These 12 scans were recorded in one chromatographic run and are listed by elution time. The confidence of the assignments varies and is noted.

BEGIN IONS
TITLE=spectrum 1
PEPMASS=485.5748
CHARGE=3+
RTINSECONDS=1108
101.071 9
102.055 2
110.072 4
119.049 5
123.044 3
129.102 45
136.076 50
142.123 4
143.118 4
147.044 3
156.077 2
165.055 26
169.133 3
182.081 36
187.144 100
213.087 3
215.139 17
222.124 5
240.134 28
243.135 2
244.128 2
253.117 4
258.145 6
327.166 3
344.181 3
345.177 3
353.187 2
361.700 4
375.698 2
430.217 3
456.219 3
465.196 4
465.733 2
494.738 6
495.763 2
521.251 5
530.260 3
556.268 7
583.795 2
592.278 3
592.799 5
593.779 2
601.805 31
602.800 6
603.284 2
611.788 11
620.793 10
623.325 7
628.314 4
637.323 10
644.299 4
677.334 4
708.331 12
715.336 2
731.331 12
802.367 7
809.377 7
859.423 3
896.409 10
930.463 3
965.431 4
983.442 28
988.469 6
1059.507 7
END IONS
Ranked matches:
- TIEKSSTSRPDAY, almost certain
Molecular formula: C61H99N17O24
Calculated mass: 1453.7049 Da
Bond coverage: 10 of 12
Protein's organism: Homo sapiens
Measured neutral mass: 1453.703 Da
Peak labels:
imm E	102.055
imm Y	136.076
y1	182.081
a2	187.144
internal-PD	213.087
b2	215.139
internal-EK-H2O	240.134
internal-IE	243.135
y2	253.117
internal-EK	258.145
internal-EKS-H2O	327.166
b3	344.181
internal-EKS	345.177
internal-SRPD	456.219
y4	465.196
b9(2+)	495.763
y10(2+)	556.268
b11-H2O(2+)	592.799
b11(2+)	601.805
y5-H2O	603.284
y11-H2O(2+)	611.788
y11(2+)	620.793
b12-H2O(2+)	628.314
b12(2+)	637.323
y12(2+)	677.334
y6	708.331
y7	809.377
y8	896.409
y9-H2O	965.431
y9	983.442

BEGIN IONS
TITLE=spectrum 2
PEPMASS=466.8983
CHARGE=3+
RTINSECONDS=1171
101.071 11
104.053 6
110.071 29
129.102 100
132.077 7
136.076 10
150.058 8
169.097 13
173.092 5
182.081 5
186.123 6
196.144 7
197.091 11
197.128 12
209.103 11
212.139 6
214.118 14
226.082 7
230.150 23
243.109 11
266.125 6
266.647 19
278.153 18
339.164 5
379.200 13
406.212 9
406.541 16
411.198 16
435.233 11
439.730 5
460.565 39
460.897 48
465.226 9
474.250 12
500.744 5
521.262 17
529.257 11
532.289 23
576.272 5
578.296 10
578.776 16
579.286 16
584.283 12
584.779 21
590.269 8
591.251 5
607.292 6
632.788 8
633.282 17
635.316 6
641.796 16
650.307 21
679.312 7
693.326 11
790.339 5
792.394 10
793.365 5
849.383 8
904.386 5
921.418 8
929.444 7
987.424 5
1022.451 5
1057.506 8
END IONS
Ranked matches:
- VNQGAHVDAQTKM, almost certain
Molecular formula: C57H95N19O20S
Calculated mass: 1397.6721 Da
Bond coverage: 11 of 12
Protein's organism: Homo sapiens
Measured neutral mass: 1397.673 Da
Peak labels:
imm Q	101.071
imm M	104.053
imm H	110.071
y1	150.058
a2	186.123
b2-NH3	197.091
b2	214.118
internal-GAH	266.125
y2	278.153
y3	379.200
b8(2+)	411.198
prec-H2O(3+)	460.897
y8(2+)	465.226
y9(2+)	500.744
y10(2+)	529.257
y5	578.296
y11-H2O(2+)	584.283
y11-NH3(2+)	584.779
b6-NH3	590.269
b6	607.292
y12-NH3(2+)	641.796
y12(2+)	650.307
y6	693.326
y7	792.394
y8	929.444
y10	1057.506

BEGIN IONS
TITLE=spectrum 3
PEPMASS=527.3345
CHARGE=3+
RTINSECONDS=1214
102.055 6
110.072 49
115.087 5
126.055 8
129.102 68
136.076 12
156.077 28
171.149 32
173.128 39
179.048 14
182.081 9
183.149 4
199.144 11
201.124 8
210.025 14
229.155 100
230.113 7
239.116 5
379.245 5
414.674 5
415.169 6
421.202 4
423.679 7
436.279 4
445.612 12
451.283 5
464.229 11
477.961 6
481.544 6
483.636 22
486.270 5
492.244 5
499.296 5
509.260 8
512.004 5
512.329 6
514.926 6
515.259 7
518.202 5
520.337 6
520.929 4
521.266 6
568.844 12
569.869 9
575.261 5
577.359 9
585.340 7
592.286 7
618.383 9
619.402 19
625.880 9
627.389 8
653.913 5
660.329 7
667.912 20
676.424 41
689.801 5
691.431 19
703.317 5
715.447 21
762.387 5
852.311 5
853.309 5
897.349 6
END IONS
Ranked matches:
- VVKKQEAKKVVNPL, almost certain
Molecular formula: C72H130N20O19
Calculated mass: 1578.9821 Da
Bond coverage: 5 of 13
Protein's organism: Homo sapiens
Measured neutral mass: 1578.982 Da
Peak labels:
imm E	102.055
a2	171.149
b2	199.144
y2	229.155
b9(2+)	520.337
b10(2+)	569.869
y11-H2O(2+)	618.383
b11(2+)	619.402
b12-NH3(2+)	667.912
b12(2+)	676.424
y12(2+)	691.431

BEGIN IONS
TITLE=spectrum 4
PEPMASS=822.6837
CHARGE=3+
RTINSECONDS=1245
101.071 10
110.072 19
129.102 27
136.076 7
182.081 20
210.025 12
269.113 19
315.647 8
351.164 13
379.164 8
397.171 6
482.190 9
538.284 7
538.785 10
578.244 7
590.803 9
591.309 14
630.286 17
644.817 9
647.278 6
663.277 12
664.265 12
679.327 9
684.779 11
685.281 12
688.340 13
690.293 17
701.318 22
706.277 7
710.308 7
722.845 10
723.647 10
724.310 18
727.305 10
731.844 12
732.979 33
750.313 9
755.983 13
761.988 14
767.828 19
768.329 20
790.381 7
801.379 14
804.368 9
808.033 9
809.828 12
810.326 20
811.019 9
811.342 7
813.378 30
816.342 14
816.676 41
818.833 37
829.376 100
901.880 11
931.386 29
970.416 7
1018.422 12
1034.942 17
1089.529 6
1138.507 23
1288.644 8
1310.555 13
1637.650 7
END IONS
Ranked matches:
- DRETQAQPPDGDHSPGNHEQSY with an M+1 precursor, almost certain
Molecular formula: C100H145N33O41
Calculated mass: 2464.0276 Da
Bond coverage: 13 of 21
Protein's organism: Homo sapiens
Measured neutral mass: 2465.029 Da (M+1 peak)
Peak labels:
imm Q	101.071
imm H	110.072
imm Y	136.076
y1	182.081
y2	269.113
b5(2+)	315.647
b6(2+)	351.164
y3-H2O	379.164
y3	397.171
internal-PPDGD	482.190
y10(2+)	578.244
b5	630.286
b12-NH3(2+)	647.278
y5	663.277
y12(2+)	664.265
b6	701.318
b13(2+)	724.310
b14(2+)	767.828
b14(2+) M+1	768.329
a7	801.379
y15-H2O(2+)	809.828
y15-NH3(2+)	810.326
b15(2+)	816.342
prec-NH3(3+)	816.676
y15(2+)	818.833
b7	829.376
b17(2+)	901.880
y8	931.386
b18(2+)	970.416
y9	1018.422
b19(2+)	1034.942
b10	1138.507
b12	1310.555

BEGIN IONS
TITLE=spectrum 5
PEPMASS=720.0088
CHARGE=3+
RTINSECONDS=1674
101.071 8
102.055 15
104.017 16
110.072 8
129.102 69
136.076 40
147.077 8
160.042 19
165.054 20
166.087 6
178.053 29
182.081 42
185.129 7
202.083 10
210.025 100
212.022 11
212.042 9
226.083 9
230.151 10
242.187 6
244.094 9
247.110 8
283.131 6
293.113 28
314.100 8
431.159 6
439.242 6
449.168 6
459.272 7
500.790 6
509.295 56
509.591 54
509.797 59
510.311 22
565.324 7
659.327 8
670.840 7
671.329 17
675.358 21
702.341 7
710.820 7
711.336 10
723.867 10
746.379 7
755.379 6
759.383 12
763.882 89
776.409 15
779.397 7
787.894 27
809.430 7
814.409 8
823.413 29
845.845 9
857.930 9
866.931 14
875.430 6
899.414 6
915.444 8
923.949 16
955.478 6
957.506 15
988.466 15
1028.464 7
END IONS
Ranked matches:
- TKKIKQC(cam)LEDSDAGASNEY with an M+1 precursor, almost certain
Molecular formula: C89H145N25O35S
Calculated mass: 2156.0056 Da
Bond coverage: 9 of 18
Protein's organism: Homo sapiens
Measured neutral mass: 2157.005 Da (M+1 peak)
Peak labels:
imm Q	101.071
imm E	102.055
imm Y	136.076
y1	182.081
b2	230.151
internal-DAG	244.094
y2-H2O	293.113
b9(2+)	565.324
b12(2+)	723.867
b13(2+)	759.383
b14(2+)	787.894
b15-H2O(2+)	814.409
b15(2+)	823.413
b16-H2O(2+)	857.930
b16(2+)	866.931
b17-NH3(2+)	915.444
b17(2+)	923.949
b18(2+)	988.466

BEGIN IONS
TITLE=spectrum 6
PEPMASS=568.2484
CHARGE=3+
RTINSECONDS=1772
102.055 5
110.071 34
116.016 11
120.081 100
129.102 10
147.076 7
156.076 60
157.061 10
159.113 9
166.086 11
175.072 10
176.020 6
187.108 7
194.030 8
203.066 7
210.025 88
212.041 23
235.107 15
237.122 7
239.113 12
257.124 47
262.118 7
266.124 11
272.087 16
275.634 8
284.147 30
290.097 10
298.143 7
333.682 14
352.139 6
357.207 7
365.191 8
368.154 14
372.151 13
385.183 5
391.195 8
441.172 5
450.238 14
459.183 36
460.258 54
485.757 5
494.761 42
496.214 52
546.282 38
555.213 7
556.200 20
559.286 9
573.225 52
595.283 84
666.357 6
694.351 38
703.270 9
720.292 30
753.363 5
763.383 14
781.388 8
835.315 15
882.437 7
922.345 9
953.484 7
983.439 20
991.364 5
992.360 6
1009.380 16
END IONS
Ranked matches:
- TEHQVVSSDFNSDTH, almost certain
Molecular formula: C70H103N21O29
Calculated mass: 1701.7231 Da
Bond coverage: 12 of 14
Protein's organism: Homo sapiens
Measured neutral mass: 1701.723 Da
Peak labels:
imm E	102.055
imm H	110.071
imm F	120.081
internal-SS-CO	147.076
y1	156.076
internal-SS-H2O	157.061
internal-VS-CO	159.113
internal-SS	175.072
internal-VS	187.108
internal-SD	203.066
y2-H2O	239.113
y2	257.124
internal-FN	262.118
internal-HQ	266.124
internal-SSD-H2O	272.087
internal-SSD	290.097
b5(2+)	298.143
y6-NH3(2+)	352.139
internal-HQV	365.191
b3	368.154
y3	372.151
b7(2+)	391.195
y4-H2O	441.172
y4	459.183
b4	496.214
y5-H2O	555.213
y5-NH3	556.200
y5	573.225
b5	595.283
a6	666.357
b6	694.351
y6-NH3	703.270
y6	720.292
b7	781.388
y7	835.315
y8	922.345
b9	983.439
y9-H2O	991.364
y9-NH3	992.360
y9	1009.380

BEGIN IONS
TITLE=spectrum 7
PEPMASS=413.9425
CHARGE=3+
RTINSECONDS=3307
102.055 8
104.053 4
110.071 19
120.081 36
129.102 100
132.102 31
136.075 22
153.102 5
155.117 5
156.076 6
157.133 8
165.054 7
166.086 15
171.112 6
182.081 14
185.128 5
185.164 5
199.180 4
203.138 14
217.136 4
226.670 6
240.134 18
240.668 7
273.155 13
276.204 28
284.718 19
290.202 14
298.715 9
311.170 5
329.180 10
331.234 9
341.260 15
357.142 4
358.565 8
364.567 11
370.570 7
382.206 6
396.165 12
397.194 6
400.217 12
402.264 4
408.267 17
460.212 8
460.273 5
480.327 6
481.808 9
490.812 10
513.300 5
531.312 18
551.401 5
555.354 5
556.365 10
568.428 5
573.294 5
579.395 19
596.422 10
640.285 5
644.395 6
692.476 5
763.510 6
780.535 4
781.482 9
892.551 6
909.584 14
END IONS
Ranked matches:
- KVRLVIAEKAL, almost certain
Molecular formula: C57H106N16O14
Calculated mass: 1238.8074 Da
Bond coverage: 7 of 10
Protein's organism: Homo sapiens
Measured neutral mass: 1238.806 Da
Peak labels:
imm E	102.055
y1	132.102
y2-H2O	185.128
y2	203.138
b4-NH3(2+)	240.668
b5-NH3(2+)	290.202
b5(2+)	298.715
internal-AEK-H2O	311.170
internal-AEK	329.180
y3	331.234
internal-AEKA	400.217
prec-NH3(3+)	408.267
y4	460.273
b4-NH3	480.327
y5-H2O	513.300
y5	531.312
y10(2+)	556.365
a5	568.428
b5-NH3	579.395
b5	596.422
y6	644.395
b6-NH3	692.476
b7-NH3	763.510
b7	780.535
b8-NH3	892.551
b8	909.584

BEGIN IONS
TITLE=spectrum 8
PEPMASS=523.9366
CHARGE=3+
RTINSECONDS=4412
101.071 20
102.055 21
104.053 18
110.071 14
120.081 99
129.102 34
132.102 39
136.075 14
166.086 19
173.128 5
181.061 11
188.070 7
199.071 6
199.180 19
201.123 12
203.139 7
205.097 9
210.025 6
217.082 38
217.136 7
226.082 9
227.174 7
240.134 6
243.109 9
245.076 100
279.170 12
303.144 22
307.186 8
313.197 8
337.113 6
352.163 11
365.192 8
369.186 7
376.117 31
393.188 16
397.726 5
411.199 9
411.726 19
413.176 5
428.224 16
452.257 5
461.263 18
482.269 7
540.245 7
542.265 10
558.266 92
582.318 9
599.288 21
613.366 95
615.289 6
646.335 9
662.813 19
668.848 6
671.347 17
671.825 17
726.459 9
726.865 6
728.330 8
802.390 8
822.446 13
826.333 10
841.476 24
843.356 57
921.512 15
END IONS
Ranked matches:
- RGVDNGEDIPRDLL with an M+1 precursor, highly likely
Molecular formula: C65H109N21O24
Calculated mass: 1567.7954 Da
Bond coverage: 9 of 13
Protein's organism: Homo sapiens
Measured neutral mass: 1568.788 Da (M+1 peak)
Peak labels:
imm E	102.055
y1	132.102
y2-H2O	227.174
y5(2+)	307.186
b3	313.197
internal-PRD	369.186
b4-NH3	411.199
b8-H2O(2+)	413.176
b4	428.224
internal-DIPR	482.269
b5	542.265
b6	599.288
y5	613.366
b12(2+)	662.813
b7	728.330
b8-NH3	826.333
y7	841.476
b8	843.356

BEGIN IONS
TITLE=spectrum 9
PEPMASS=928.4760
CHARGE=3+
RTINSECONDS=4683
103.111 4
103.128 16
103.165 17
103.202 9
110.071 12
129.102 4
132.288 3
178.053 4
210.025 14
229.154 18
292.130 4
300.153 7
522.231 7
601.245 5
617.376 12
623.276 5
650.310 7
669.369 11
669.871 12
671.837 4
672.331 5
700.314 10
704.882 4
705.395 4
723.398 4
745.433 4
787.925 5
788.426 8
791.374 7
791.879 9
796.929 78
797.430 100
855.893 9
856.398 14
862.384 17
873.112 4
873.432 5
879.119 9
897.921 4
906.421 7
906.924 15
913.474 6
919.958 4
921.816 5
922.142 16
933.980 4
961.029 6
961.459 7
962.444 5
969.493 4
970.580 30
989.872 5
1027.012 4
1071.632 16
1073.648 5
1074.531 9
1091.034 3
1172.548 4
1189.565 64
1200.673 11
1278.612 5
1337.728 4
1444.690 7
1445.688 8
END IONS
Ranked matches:
- RVC(cam)AYPDVIDPSAHETPKQPVVRF with an M+2 precursor, almost certain
Molecular formula: C124H193N35O36S
Calculated mass: 2780.4068 Da
Bond coverage: 12 of 23
Protein's organism: Homo sapiens
Measured neutral mass: 2782.406 Da (M+2 peak)
Peak labels:
imm H	110.071
internal-PSAHE	522.231
y5	617.376
internal-PSAHET	623.276
b5	650.310
y11(2+)	669.369
y11(2+) M+1	669.871
y12(2+)	704.882
y6	745.433
y14-H2O(2+)	787.925
y14-NH3(2+)	788.426
b14(2+)	791.374
b14(2+) M+1	791.879
y14(2+)	796.929
y14(2+) M+1	797.430
b15(2+)	855.893
b15(2+) M+1	856.398
b7	862.384
b16-NH3(2+)	897.921
b16(2+)	906.421
b16(2+) M+1	906.924
prec-H2O(3+)	921.816
prec-NH3(3+)	922.142
b8	961.459
y8	970.580
y9	1071.632
b9	1074.531
b10-NH3	1172.548
b10	1189.565
y10	1200.673
y11	1337.728
b13	1444.690
b13 M+1	1445.688

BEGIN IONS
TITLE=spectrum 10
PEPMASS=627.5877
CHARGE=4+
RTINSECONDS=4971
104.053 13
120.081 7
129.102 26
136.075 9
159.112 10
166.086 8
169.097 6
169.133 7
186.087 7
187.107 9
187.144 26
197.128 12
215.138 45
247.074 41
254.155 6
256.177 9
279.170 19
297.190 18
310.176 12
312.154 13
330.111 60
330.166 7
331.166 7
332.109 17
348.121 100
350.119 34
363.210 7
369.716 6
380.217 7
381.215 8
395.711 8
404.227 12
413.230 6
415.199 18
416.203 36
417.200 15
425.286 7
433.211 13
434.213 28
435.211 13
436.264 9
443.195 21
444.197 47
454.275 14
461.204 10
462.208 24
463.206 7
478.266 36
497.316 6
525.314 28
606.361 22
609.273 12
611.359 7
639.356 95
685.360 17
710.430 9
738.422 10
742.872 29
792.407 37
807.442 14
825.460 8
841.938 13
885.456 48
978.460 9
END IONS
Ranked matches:
- RVPTANVSVVDLTC(triox)RLEKPAKY, more likely than not
Measured neutral mass: 2506.322 Da
Peak labels:
b2-NH3(2+)	120.081
imm Y	136.075
b5-H2O(2+)	254.155
b2	256.177
internal-KPA	297.190
y2	310.176
internal-DLT-H2O	312.154
internal-DLT	330.166
b7(2+)	369.716
y3	381.215
b8-H2O(2+)	404.227
b8(2+)	413.230
internal-KPAK	425.286
b4-H2O	436.264
b4	454.275
y4	478.266
a5	497.316
b5	525.314
y5	606.361
a6	611.359
b6	639.356
y11(2+)	685.360
a7	710.430
b7	738.422
y12(2+)	742.872
y13(2+)	792.407
b8-H2O	807.442
b8	825.460
y14(2+)	841.938
y15(2+)	885.456

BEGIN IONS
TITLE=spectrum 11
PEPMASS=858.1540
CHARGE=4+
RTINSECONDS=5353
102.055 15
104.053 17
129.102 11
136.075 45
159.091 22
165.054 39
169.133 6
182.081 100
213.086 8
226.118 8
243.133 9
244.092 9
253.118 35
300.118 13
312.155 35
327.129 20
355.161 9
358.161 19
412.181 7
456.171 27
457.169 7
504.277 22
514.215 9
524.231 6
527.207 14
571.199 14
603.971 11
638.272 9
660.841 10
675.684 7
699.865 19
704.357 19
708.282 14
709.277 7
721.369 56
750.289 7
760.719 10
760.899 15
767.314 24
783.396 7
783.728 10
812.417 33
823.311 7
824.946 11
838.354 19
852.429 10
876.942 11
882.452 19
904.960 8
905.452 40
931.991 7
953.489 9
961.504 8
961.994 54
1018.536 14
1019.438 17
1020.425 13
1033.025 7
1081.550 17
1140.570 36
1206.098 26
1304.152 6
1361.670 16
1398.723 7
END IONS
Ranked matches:
- VKKDQLGKN(deam)EEGAPQEGILEDMPVDPDNEAY, about even
- VKKDQ(deam)LGKNEEGAPQEGILEDMPVDPDNEAY, less likely
The fragments leave the site open.
Measured neutral mass: 3428.587 Da
Peak labels (top candidate):
imm E	102.055
imm M	104.053
imm Y	136.075
y1	182.081
internal-DP	213.086
internal-PQ	226.118
internal-LE	243.133
internal-DQ	244.092
y2	253.118
internal-PVD	312.155
internal-PDN	327.129
internal-PQE	355.161
internal-LED	358.161
internal-PQEG	412.181
internal-PDNE	456.171
internal-PVDPD	524.231
internal-PDNEA	527.207
b17(3+)	603.971
b13(2+)	699.865
y6	708.282
b21(3+)	760.719
b15(2+)	812.417
y7	823.311
b16(2+)	876.942
b17(2+)	905.452
b18-NH3(2+)	953.489
b18(2+)	961.994
b19(2+)	1018.536
y9	1019.438
b21(2+)	1140.570
b22(2+)	1206.098
b24(2+)	1304.152
b25(2+)	1361.670
b13	1398.723

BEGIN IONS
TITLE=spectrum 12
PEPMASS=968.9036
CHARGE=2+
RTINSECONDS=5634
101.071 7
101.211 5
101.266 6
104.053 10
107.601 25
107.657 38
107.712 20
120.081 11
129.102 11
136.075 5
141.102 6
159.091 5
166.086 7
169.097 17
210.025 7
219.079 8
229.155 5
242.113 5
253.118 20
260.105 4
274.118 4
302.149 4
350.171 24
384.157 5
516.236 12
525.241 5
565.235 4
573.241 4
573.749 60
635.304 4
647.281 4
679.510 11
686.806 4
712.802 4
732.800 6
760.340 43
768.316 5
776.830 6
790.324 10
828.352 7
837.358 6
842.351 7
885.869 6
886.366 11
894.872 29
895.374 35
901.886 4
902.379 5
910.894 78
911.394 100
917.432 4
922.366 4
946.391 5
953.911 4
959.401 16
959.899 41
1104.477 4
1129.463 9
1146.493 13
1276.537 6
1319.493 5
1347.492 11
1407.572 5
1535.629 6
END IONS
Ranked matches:
- DWDRTSRNDFMGAMSF with an M+1 precursor, highly likely
Molecular formula: C82H118N24O27S2
Calculated mass: 1934.8040 Da
Bond coverage: 10 of 15
Protein's organism: Homo sapiens
Measured neutral mass: 1935.793 Da (M+1 peak)
Peak labels:
imm M	104.053
imm F	120.081
imm W	159.091
y1	166.086
internal-MS	219.079
y2	253.118
internal-MGA	260.105
a2	274.118
y3	384.157
b8(2+)	516.236
b9-NH3(2+)	565.235
b4	573.241
b9(2+)	573.749
b10(2+)	647.281
b11(2+)	712.802
b12-NH3(2+)	732.800
y13(2+)	760.340
b13-NH3(2+)	768.316
b13(2+)	776.830
y7	790.324
b14(2+)	842.351
b15(2+)	885.869
b15(2+) M+1	886.366
y15-H2O(2+)	901.886
y15-NH3(2+)	902.379
y15(2+)	910.894
y15(2+) M+1	911.394
prec-H2O(2+)	959.401
prec-NH3(2+)	959.899
b9-NH3	1129.463
b9	1146.493
b10-NH3	1276.537
b11-NH3	1407.572
b13-NH3	1535.629

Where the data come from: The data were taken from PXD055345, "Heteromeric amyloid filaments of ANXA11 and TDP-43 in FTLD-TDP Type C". Organism: Homo sapiens. Conditions of this sample: material: prefrontal cortex, sarkosyl-insoluble filament extract; clinical group: FTLD-TDP type C; extract: sarkosyl-insoluble, chymotrypsin digest; fraction: 1. Protease for the digest: chymotrypsin. Instrument: Q Exactive Plus (fragmentation by HCD).